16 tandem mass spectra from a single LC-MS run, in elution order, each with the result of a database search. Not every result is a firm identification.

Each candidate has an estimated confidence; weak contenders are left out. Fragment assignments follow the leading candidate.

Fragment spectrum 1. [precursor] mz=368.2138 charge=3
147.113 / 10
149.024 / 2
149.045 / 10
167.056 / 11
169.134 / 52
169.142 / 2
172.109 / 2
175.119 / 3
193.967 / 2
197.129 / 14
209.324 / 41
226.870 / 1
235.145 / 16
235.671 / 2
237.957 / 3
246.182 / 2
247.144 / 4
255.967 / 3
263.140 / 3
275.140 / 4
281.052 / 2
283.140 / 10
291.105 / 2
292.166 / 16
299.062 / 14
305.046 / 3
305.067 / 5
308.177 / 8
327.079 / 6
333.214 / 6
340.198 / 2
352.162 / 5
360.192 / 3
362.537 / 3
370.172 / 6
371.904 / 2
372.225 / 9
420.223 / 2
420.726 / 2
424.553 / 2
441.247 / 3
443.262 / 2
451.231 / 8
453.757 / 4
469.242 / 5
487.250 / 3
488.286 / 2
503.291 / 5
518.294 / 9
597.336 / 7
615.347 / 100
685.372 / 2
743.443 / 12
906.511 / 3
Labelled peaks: 147.113 = y1 | 169.134 = a2 | 197.129 = b2 | 235.145 = VY-CO internal | 246.182 = y2 | 263.140 = VY internal | 283.140 = PGQ internal | 292.166 = YK internal | 308.177 = y6++ | 333.214 = y3 | 360.192 = b3 | 362.537 = precursor-NH3+++ | 370.172 = PGQS internal | 372.225 = y7++ | 420.223 = b8-H2O++ | 443.262 = y4-H2O | 453.757 = y8++ | 469.242 = PGQSV internal | 488.286 = b4 | 503.291 = y9++ | 518.294 = y5 | 597.336 = y6-H2O | 615.347 = y6 | 743.443 = y7 | 906.511 = y8
Putative IDs:
* PVYKPGQSVK, probability 0.99
Modifications: none
Error: +1.2 ppm
Bonds covered: 8 of 9

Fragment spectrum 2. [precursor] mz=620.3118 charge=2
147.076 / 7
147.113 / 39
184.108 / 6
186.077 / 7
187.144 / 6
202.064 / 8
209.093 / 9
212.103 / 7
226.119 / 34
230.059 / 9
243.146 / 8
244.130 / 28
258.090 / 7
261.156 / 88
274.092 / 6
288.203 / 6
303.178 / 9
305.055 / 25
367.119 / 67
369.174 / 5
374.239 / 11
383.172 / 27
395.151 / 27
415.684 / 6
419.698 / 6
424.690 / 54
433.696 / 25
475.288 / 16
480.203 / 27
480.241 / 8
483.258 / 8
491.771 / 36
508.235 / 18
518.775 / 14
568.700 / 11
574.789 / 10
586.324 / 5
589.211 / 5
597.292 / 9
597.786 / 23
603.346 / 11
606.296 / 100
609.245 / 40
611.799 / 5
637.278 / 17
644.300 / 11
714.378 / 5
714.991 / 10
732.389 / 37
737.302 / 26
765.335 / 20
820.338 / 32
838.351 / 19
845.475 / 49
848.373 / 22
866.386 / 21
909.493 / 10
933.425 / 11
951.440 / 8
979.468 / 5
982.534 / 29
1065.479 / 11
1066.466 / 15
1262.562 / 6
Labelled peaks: no ion series assigned
Putative IDs: no confident match

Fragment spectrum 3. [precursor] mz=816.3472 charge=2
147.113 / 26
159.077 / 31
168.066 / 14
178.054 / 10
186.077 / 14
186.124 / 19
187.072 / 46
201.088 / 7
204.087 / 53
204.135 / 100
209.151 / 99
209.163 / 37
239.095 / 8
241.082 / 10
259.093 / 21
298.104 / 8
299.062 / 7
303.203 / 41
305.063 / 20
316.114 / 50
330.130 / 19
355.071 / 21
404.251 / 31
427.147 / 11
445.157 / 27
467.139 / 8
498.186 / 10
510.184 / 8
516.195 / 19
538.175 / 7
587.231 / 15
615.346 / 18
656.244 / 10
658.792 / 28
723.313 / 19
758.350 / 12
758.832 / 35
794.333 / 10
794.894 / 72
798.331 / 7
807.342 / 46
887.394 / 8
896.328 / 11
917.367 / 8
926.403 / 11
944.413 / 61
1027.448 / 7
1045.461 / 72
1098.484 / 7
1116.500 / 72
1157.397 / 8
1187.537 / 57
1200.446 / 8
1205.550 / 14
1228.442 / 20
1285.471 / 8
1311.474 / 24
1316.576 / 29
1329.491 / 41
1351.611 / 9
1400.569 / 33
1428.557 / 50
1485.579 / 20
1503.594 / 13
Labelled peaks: 147.113 = y1 | 159.077 = a2 | 186.124 = y2-H2O | 187.072 = b2 | 201.088 = AE internal | 204.135 = y2 | 241.082 = EE-H2O internal | 259.093 = EE internal | 298.104 = b3-H2O | 303.203 = y3 | 316.114 = b3 | 330.130 = AEE internal | 404.251 = y4 | 427.147 = b4-H2O | 445.157 = b4 | 498.186 = b5-H2O | 516.195 = b5 | 587.231 = b6 | 658.792 = y13++ | 723.313 = y14++ | 758.832 = y15++ | 807.342 = precursor-H2O++ | 887.394 = y8 | 896.328 = b9 | 926.403 = y9-H2O | 944.413 = y9 | 1027.448 = y10-H2O | 1045.461 = y10 | 1098.484 = y11-H2O | 1116.500 = y11 | 1157.397 = b11 | 1187.537 = y12 | 1200.446 = a12 | 1228.442 = b12 | 1311.474 = b13-H2O | 1316.576 = y13 | 1329.491 = b13 | 1400.569 = a14 | 1428.557 = b14 | 1485.579 = b15
Putative IDs:
* DAEEAATGEC(+57.02)TATVGK plus a sodium ion in place of a proton (+21.982 Da), site not determined, probability 0.90
Organism: Mus musculus

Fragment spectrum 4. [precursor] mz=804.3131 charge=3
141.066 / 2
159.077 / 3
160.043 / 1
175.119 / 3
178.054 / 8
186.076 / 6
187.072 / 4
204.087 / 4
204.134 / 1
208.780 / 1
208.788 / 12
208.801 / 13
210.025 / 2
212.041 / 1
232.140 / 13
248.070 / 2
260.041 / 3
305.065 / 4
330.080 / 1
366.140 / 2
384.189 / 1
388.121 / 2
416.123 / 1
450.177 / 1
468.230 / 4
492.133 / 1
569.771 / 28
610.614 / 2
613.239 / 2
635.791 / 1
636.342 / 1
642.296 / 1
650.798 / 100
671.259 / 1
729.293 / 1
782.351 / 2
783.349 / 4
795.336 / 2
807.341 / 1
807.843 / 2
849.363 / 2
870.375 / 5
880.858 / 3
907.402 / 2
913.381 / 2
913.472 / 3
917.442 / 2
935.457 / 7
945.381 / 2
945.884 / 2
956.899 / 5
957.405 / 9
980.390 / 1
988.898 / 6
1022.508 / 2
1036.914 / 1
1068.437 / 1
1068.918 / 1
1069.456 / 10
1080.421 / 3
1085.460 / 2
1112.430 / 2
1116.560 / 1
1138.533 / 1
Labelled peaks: 159.077 = a2 | 175.119 = y1 | 187.072 = b2 | 416.123 = b4-H2O | 450.177 = y3 | 613.239 = y4 | 729.293 = y12++ | 783.349 = y6 | 807.341 = y13++ | 807.843 = y13++ isotope | 870.375 = y7 | 880.858 = y14++ | 913.381 = y15-CH4SO++ | 945.381 = y15++ | 945.884 = y15++ isotope | 956.899 = y16-CH4SO++ | 957.405 = y8 | 980.390 = y16-NH3++ | 988.898 = y16++ | 1036.914 = y17-CH4SO++ | 1068.437 = y9-NH3 | 1068.918 = y17++ | 1085.460 = y9 | 1112.430 = y18++
Putative IDs:
* GESC(+57.02)SEM(+15.99)RPC(+57.02)DQSSGLYC(+57.02)DR via the M+1 peak, probability 0.99
Modifications: carbamidomethylation on C4, oxidation on M7, carbamidomethylation on C10 and carbamidomethylation on C18
Bonds covered: 14 of 19
Organism: Mus musculus

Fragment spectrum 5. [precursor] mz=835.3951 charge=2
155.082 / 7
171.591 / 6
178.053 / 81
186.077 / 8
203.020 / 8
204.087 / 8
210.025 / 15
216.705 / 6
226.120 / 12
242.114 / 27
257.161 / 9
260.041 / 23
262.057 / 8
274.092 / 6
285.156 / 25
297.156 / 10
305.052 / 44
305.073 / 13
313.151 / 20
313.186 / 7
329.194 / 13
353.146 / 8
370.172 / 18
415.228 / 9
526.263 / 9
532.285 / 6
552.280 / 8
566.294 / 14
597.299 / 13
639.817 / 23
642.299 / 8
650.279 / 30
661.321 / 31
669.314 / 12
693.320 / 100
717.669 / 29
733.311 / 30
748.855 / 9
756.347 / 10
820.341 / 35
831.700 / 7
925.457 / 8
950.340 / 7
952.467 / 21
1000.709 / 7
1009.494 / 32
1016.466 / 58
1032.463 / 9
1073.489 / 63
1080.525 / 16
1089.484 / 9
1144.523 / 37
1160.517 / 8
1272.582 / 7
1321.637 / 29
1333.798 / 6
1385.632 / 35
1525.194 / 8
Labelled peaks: 226.120 = AGP internal | 242.114 = P(+15.99)GA internal | 257.161 = a3 | 285.156 = b3 | 297.156 = AAGP internal | 313.151 = P(+15.99)GAA internal | 329.194 = y3 | 370.172 = QP(+15.99)GA internal | 526.263 = b6 | 597.299 = b7 | 661.321 = y14-CH4SO++ | 669.314 = y6-CH4SO | 693.320 = y14++ | 733.311 = y6 | 756.347 = y7-CH4SO | 820.341 = y7 | 952.467 = y9-CH4SO | 1009.494 = y10-CH4SO | 1016.466 = y9 | 1073.489 = y10 | 1080.525 = y11-CH4SO | 1144.523 = y11 | 1272.582 = y13 | 1321.637 = y14-CH4SO | 1385.632 = y14
Putative IDs:
* VGQP(+15.99)GAAGPVSPM(+15.99)C(+57.02)PGR, probability 0.85
Modifications: oxidation on P4, oxidation on M13 and carbamidomethylation on C14
Error: +2.7 ppm
Bonds covered: 8 of 16
Organism: Mus musculus

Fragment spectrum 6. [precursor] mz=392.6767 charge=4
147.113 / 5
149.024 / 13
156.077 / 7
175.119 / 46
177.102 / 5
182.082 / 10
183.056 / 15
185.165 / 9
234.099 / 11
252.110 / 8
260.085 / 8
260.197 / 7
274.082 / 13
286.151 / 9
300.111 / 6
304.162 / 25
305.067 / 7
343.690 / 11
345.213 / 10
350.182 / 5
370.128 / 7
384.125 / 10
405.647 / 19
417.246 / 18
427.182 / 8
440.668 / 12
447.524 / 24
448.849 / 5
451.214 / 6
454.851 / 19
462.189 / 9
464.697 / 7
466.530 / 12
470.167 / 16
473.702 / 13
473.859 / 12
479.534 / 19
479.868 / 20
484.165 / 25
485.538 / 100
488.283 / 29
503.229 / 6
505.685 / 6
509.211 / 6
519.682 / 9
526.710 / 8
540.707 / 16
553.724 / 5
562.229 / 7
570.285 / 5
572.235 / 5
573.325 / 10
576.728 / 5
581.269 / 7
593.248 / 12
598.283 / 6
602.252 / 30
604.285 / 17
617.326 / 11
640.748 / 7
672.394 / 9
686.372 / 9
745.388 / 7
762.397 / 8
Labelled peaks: 175.119 = y1 | 252.110 = GGH internal | 286.151 = y2-H2O | 304.162 = y2 | 417.246 = y3 | 440.668 = b9++ | 447.524 = y12+++ | 466.530 = y13+++ | 485.538 = y14+++ | 488.283 = y4 | 540.707 = b11++ | 593.248 = y11-H2O++ | 602.252 = y11++ | 617.326 = y5 | 745.388 = y7
Putative IDs:
* IGGHGAEYGAEALER and a calcium ion in place of two protons (+37.947 Da), position not fixed by the fragments, probability 0.90

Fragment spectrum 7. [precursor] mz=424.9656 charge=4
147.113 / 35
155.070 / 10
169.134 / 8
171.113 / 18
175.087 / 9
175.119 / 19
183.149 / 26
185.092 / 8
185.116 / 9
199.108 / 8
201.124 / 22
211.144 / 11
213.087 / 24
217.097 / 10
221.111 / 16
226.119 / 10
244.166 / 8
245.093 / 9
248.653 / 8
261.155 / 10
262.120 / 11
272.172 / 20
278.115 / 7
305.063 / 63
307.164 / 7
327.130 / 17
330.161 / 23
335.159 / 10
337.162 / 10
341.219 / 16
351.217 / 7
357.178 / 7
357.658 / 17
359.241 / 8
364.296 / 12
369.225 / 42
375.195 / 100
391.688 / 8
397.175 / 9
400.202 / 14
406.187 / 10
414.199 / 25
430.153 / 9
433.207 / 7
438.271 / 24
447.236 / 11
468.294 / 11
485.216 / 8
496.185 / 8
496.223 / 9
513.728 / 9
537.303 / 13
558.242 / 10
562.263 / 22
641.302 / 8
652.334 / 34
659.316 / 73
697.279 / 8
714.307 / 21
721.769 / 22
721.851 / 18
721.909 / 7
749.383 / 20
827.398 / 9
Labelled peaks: 147.113 = y1 | 327.130 = PDN internal | 330.161 = y5++ | 357.658 = b7++ | 406.187 = GPNH internal | 414.199 = b8++ | 447.236 = y3 | 562.263 = y4 | 641.302 = y5-H2O | 659.316 = y5 | 697.279 = b7-NH3 | 714.307 = b7 | 827.398 = b8
Putative IDs:
* NGGPNHHLPLPDNWK via the M+1 peak, probability 0.90
Modifications: none
Bonds covered: 6 of 14
Organism: Mus musculus

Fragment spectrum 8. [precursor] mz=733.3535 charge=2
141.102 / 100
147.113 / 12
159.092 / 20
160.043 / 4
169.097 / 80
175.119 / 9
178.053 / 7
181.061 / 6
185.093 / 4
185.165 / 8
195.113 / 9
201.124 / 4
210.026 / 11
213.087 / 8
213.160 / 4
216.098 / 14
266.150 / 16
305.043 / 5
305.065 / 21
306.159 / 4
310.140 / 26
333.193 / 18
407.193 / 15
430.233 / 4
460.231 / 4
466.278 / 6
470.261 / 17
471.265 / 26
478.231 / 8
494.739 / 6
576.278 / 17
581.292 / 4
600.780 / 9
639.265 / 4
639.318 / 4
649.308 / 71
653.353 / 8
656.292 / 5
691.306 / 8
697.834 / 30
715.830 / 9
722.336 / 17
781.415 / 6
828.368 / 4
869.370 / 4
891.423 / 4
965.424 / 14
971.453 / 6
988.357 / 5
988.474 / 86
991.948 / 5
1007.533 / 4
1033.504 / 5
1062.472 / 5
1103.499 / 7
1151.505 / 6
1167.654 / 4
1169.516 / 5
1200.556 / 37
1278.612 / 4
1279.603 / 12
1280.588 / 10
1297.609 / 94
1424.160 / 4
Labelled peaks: 141.102 = a2 | 147.113 = y1 | 159.092 = imm(W) | 169.097 = b2 | 185.093 = PS internal | 195.113 = PP internal | 201.124 = SL internal | 213.087 = PD internal | 266.150 = b3 | 310.140 = PPD internal | 333.193 = y2 | 407.193 = PPPD internal | 478.231 = b5 | 494.739 = y8++ | 576.278 = y4 | 600.780 = y10++ | 649.308 = y11++ | 656.292 = PSLDNE internal | 691.306 = y5 | 697.834 = y12++ | 891.423 = y7 | 971.453 = y8-NH3 | 988.474 = y8 | 1103.499 = y9 | 1200.556 = y10 | 1279.603 = y11-H2O | 1280.588 = y11-NH3 | 1297.609 = y11
Putative IDs:
* APPPDPSLDNEWK, probability 0.99
Modifications: none
Error: +2.7 ppm
Bonds covered: 10 of 12
Organism: Mus musculus

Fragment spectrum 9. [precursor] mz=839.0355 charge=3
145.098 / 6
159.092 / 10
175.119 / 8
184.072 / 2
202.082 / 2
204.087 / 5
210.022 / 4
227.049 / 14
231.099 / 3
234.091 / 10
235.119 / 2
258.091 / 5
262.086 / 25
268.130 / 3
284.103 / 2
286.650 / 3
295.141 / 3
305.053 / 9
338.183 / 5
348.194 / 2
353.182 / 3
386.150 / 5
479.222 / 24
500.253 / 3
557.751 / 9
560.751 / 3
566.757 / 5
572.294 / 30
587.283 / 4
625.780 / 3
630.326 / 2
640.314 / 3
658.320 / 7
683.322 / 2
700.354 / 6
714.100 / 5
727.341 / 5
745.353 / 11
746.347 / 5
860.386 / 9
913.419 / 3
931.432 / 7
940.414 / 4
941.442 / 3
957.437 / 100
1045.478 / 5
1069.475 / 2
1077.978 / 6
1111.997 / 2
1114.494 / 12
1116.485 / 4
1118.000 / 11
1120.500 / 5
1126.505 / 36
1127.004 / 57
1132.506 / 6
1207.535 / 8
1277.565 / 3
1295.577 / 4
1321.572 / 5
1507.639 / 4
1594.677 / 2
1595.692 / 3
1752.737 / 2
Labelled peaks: 159.092 = imm(W) | 175.119 = y1 | 184.072 = NS-H2O internal | 202.082 = NS internal | 234.091 = a2 | 235.119 = PH internal | 258.091 = C(+57.02)P internal | 262.086 = b2 | 286.650 = y4++ | 338.183 = y2 | 353.182 = PPGT internal | 386.150 = PC(+57.02)Q internal | 479.222 = y7++ | 500.253 = PPGTF internal | 560.751 = y8++ | 572.294 = y4 | 587.283 = PPGTFS internal | 683.322 = y5-NH3 | 700.354 = y5 | 860.386 = y6 | 940.414 = y7-NH3 | 957.437 = y7 | 1069.475 = y18-NH3++ | 1077.978 = y18++ | 1118.000 = y19-NH3++ | 1120.500 = y8 | 1126.505 = y19++ | 1127.004 = y19++ isotope | 1207.535 = y9 | 1321.572 = y10 | 1594.677 = y12 | 1595.692 = y12 isotope
Putative IDs:
* TC(+57.02)PPGTFSASWNSYPC(+57.02)QPHYR via the M+2 peak, probability 0.99
Modifications: carbamidomethylation on C2 and carbamidomethylation on C16
Bonds covered: 12 of 20
Organism: Mus musculus

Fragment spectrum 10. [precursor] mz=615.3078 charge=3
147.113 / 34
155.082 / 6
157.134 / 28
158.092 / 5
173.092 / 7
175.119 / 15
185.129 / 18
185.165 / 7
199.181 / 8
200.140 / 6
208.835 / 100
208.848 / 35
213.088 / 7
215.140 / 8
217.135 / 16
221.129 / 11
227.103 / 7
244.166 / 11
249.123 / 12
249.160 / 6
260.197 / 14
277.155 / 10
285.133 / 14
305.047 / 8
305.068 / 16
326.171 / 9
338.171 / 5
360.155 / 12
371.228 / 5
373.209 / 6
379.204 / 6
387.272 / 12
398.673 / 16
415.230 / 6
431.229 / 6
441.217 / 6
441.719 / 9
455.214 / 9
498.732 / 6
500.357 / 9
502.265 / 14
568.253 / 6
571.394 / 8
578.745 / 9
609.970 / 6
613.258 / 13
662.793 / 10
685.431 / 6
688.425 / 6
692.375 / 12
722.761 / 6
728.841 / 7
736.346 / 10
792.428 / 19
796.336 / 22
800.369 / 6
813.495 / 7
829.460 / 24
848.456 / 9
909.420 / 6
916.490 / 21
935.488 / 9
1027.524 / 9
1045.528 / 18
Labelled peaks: 147.113 = y1 | 260.197 = y2 | 285.133 = b2 | 371.228 = y3-H2O | 398.673 = b6++ | 455.214 = b7++ | 498.732 = b8++ | 578.745 = b9++ | 613.258 = b10-H2O++ | 662.793 = b11-H2O++ | 688.425 = y6 | 796.336 = b6 | 848.456 = y7 | 909.420 = b7 | 935.488 = y8
Putative IDs:
* HFRD(-18.01)EELSC(+57.02)SVLELK, probability 0.45
* HFRDE(-18.01)ELSC(+57.02)SVLELK, probability 0.20
* HFRDEE(-18.01)LSC(+57.02)SVLELK, probability 0.20
Localization is not certain.

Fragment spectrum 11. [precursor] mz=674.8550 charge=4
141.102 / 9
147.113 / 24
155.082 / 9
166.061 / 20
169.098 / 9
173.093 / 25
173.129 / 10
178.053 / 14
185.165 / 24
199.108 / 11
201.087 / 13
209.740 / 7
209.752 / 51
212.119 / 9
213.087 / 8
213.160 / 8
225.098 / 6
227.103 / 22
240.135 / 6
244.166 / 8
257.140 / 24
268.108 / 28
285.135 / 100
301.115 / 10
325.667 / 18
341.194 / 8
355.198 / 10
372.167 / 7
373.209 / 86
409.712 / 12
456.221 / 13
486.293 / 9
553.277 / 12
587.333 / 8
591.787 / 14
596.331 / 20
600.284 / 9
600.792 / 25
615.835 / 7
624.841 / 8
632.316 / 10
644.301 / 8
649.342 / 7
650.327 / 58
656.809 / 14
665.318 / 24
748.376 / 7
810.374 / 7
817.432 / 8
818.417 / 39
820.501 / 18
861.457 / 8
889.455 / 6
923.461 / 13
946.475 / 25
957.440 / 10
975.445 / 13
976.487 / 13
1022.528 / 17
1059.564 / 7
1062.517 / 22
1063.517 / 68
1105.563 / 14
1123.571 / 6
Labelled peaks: 147.113 = y1 | 185.165 = a2 | 213.160 = b2 | 240.135 = APA internal | 301.115 = NGE internal | 325.667 = y6++ | 341.194 = y3 | 409.712 = y8++ | 456.221 = y4 | 553.277 = y5 | 650.327 = y6 | 818.417 = y8 | 889.455 = y9 | 923.461 = b9 | 946.475 = y10 | 1022.528 = b10 | 1059.564 = y11 | 1105.563 = b11-H2O | 1123.571 = b11
Putative IDs:
* LVSDHLNSGVTVNGELIGAPAPPN(+0.98)GHK via the M+2 peak, probability 0.80

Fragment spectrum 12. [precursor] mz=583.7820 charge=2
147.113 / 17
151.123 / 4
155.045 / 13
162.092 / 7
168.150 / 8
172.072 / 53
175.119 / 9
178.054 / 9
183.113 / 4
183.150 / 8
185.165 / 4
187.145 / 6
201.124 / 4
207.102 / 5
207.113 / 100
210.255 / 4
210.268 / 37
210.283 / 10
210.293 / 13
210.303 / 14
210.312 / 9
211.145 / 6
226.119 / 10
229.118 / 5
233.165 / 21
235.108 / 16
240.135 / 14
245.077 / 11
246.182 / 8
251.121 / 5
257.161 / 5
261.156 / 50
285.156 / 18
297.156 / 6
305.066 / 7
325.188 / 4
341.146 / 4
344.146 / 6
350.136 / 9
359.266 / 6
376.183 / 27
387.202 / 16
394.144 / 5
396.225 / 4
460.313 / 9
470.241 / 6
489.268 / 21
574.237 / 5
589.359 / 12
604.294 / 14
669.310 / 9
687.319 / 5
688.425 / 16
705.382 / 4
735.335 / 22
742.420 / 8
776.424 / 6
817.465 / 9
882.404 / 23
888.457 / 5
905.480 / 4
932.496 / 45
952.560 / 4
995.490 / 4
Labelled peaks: 147.113 = y1 | 155.045 = b2-NH3 | 172.072 = b2 | 257.161 = a3 | 261.156 = y2 | 285.156 = b3 | 344.146 = DIN(+0.98) internal | 376.183 = y3 | 394.144 = FMD internal | 489.268 = y4 | 604.294 = y5 | 735.335 = y6 | 882.404 = y7 | 995.490 = y8
Putative IDs:
* GNLFMDIN(+0.98)NK, probability 0.95
Modifications: deamidation on N8
Error: +4.9 ppm
Bonds covered: 8 of 9
Organism: Mus musculus

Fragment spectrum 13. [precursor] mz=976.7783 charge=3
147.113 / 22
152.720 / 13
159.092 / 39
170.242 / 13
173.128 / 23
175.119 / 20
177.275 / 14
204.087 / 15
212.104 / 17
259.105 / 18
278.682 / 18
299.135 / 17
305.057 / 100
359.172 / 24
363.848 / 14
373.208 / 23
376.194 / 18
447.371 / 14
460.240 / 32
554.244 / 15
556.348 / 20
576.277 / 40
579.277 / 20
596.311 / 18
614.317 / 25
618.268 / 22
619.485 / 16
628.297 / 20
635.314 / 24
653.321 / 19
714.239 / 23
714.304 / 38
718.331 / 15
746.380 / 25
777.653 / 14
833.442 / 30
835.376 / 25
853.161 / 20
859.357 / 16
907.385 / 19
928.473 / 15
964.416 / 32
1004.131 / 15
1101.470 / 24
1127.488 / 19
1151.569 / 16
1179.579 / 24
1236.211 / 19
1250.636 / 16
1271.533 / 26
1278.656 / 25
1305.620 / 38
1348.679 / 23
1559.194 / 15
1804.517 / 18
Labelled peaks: 175.119 = y1 | 259.105 = b3 | 359.172 = y3-NH3 | 376.194 = y3 | 576.277 = y5 | 596.311 = b6-H2O | 614.317 = b6 | 835.376 = y7 | 964.416 = y8 | 1127.488 = y9 | 1271.533 = y11
Putative IDs:
* SNGILEIPNFQQEDAGSYEC(+57.02)VAENSR via the M+1 peak, probability 0.80

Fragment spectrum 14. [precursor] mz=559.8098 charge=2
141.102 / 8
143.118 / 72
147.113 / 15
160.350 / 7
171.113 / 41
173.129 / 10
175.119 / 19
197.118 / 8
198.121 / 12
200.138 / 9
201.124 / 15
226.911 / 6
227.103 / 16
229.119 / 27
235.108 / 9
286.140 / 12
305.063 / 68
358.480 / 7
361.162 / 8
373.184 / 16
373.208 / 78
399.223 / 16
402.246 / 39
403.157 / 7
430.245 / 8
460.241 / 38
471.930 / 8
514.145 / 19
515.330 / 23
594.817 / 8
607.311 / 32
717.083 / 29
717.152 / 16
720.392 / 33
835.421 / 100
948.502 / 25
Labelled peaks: 143.118 = a2 | 147.113 = y1 | 171.113 = b2 | 201.124 = ID-CO internal | 227.103 = PE internal | 229.119 = ID internal | 235.108 = FS internal | 373.208 = y3 | 399.223 = b4 | 460.241 = y4 | 607.311 = y5 | 720.392 = y6 | 835.421 = y7 | 948.502 = y8
Putative IDs:
* GLIDLFSPEK, probability 0.99
Modifications: none
Error: +2.8 ppm
Bonds covered: 7 of 9
Organism: Mus musculus

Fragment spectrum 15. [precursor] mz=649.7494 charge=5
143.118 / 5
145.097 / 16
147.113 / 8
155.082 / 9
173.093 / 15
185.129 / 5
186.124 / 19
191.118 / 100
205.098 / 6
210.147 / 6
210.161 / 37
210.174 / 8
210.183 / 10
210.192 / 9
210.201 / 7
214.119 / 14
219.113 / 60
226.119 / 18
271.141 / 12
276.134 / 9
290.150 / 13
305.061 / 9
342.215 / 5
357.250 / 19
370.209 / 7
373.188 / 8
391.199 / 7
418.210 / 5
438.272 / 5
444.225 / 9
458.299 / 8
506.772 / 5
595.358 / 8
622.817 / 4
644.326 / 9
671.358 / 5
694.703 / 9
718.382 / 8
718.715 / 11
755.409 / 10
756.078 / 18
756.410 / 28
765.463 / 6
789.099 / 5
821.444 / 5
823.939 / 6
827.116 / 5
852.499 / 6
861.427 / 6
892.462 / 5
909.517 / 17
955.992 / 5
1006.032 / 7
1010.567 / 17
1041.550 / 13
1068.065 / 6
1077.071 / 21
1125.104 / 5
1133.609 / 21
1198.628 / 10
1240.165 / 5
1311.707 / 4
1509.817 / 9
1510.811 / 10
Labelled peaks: 145.097 = AT-CO internal | 147.113 = y1 | 155.082 = AT-H2O internal | 173.093 = AT internal | 185.129 = LA internal | 186.124 = VN-CO internal | 191.118 = a2 | 205.098 = FG internal | 214.119 = VN internal | 219.113 = b2 | 271.141 = GVN internal | 276.134 = AFG internal | 290.150 = b3 | 357.250 = y3 | 370.209 = GVNV internal | 373.188 = b4-H2O | 391.199 = b4 | 418.210 = FGVN internal | 444.225 = b5-H2O | 458.299 = y4 | 595.358 = y5 | 694.703 = y20+++ | 718.382 = y21+++ | 718.715 = y21+++ isotope | 755.409 = y15++ | 756.078 = y22+++ | 756.410 = y22+++ isotope | 765.463 = y7 | 789.099 = y23+++ | 823.939 = y16++ | 827.116 = y24+++ | 852.499 = y8 | 861.427 = b9-H2O | 892.462 = y17++ | 909.517 = y9 | 1006.032 = y19++ | 1010.567 = y10 | 1041.550 = y20++ | 1068.065 = y21-H2O++ | 1077.071 = y21++ | 1125.104 = y22-NH3++ | 1133.609 = y22++ | 1198.628 = y12 | 1240.165 = y24++ | 1311.707 = y13 | 1509.817 = y15 | 1510.811 = y15 isotope
Putative IDs:
* AFATAFGVNVLAANIHHPTLGMTGSGIHTPLK via the M+1 peak, probability 0.99
Modifications: none
Bonds covered: 22 of 31
Organism: Mus musculus

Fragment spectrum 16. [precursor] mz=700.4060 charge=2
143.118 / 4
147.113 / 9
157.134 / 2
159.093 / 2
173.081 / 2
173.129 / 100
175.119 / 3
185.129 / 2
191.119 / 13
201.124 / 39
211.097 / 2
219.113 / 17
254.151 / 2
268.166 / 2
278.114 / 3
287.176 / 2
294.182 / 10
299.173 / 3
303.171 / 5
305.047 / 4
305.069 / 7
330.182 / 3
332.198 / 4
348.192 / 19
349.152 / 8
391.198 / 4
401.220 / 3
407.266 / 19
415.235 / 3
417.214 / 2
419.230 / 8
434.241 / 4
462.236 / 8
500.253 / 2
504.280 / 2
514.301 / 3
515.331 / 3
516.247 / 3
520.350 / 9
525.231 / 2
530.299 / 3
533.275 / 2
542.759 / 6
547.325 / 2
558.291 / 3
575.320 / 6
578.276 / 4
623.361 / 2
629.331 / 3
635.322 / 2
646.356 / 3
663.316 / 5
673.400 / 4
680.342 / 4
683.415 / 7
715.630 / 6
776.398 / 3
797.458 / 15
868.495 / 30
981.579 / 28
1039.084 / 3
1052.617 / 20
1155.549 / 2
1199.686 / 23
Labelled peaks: 147.113 = y1 | 157.134 = AL-CO internal | 173.129 = a2 | 185.129 = AL internal | 191.119 = FA-CO internal | 201.124 = b2 | 219.113 = FA internal | 278.114 = NY internal | 294.182 = y2 | 299.173 = LAN internal | 330.182 = b3-H2O | 332.198 = FAL internal | 348.192 = b3 | 349.152 = ANY internal | 391.198 = NYI internal | 401.220 = b4-H2O | 407.266 = y3 | 419.230 = b4 | 462.236 = LANY internal | 504.280 = NYIL internal | 514.301 = b5-H2O | 520.350 = y4 | 683.415 = y5 | 797.458 = y6 | 868.495 = y7 | 981.579 = y8 | 1052.617 = y9 | 1199.686 = y10
Putative IDs:
* TVFALANYILFK, probability 0.99
Modifications: none
Error: +4.5 ppm
Bonds covered: 10 of 11

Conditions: Origin (species): Mus musculus. Conditions of this sample: material: cerebrospinal fluid. Digestion: trypsin. Which instrument and fragmentation? Q Exactive HF and HCD.